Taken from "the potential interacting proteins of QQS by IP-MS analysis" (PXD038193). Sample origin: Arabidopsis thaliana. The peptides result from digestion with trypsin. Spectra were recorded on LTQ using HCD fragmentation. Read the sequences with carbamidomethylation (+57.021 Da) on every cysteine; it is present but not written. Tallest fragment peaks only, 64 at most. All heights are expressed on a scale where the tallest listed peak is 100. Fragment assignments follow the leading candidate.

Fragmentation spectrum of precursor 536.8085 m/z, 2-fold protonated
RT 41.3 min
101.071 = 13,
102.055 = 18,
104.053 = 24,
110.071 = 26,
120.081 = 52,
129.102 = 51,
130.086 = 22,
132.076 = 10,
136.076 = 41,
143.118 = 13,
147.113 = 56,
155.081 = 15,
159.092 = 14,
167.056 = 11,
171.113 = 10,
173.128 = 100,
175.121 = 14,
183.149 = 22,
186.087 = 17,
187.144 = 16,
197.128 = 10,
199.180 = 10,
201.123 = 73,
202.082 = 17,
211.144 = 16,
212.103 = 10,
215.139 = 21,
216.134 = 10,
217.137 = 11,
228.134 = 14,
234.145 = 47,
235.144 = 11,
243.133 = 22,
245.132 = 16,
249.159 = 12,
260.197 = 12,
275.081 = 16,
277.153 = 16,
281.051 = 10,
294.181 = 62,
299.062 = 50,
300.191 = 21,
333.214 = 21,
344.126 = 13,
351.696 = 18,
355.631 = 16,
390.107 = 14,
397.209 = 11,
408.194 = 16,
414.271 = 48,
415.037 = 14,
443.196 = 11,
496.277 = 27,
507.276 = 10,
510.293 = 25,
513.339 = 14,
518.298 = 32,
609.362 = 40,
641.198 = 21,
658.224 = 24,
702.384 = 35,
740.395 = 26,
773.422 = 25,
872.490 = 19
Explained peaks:
147.113 → y1+ +K
260.197 → y2+ +L
702.384 → y6+
351.696 → y6++
773.422 → y7+ +A
872.490 → y8+ +V
201.123 → b2+ +SL
300.191 → b3+ +V
129.102 → y1-H2O+
130.086 → y1-NH3+
173.128 → a2+
344.126 → internal PMD
443.196 → internal PMDV
104.053 → Imm-M
Rank 1: SLVAPMDVLK
Confidence in the match: 99%
Elemental formula: C48H85N11O14S | Mass error: +2.4 ppm | Intensity explained: 32% | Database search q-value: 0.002 | Precursor neutral mass: 1071.602 Da
Further peaks fit a co-eluting peptide: NCDPNGPLMLYVSK, 3+, precursor 536.59. Ions: y2+ 234.145, b2+ 275.081, y3+ 333.214, b3+ 390.107, y4+ 496.277, y5+ 609.362, b6+ 658.224, y6+ 740.395